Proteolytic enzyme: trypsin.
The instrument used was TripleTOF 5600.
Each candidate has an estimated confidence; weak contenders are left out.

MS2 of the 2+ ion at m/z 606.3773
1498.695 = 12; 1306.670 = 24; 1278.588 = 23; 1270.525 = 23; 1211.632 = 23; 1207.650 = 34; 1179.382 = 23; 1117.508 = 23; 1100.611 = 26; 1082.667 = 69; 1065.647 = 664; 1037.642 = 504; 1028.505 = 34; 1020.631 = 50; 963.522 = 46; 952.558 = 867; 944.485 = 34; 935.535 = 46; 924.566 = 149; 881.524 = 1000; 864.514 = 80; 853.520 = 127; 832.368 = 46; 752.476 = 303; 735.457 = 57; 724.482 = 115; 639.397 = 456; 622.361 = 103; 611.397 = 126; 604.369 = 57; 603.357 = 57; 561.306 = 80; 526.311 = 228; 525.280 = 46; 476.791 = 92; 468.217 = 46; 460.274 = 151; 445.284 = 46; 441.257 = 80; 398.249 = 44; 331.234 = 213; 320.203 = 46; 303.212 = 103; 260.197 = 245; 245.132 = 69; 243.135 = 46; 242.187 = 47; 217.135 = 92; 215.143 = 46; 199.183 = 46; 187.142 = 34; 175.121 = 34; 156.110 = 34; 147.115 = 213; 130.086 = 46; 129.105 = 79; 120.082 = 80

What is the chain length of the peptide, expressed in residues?
The peptide is 10 residues long.

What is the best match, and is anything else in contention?
RLQQLIEALK
Match confidence: near certain
Other candidates: none close

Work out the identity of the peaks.
y1-NH3 130.086, y1 147.115, y2-H2O 242.187, int. IE 243.135, y2 260.197, b5++ 320.203, y3 331.234, b3 398.249, b7++ 441.257, y4 460.274, b8++ 476.791, b4 526.311, a5 611.397, b5-NH3 622.361, b5 639.397, a6 724.482, b6-NH3 735.457, b6 752.476, b7 881.524, y8-H2O 924.566, b8-NH3 935.535, b8 952.558, y9-H2O 1037.642, b9 1065.647

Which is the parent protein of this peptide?
Acrosin (ACR, P08001), residues 382 to 391 (not unique: other genes encoding it, 7).

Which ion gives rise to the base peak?
m/z 881.524 = b7; the first 7 residues (RLQQLIE), charge 1+.

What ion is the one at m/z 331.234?
m/z 331.234 is y3: the last 3 residues (ALK), charge 1+.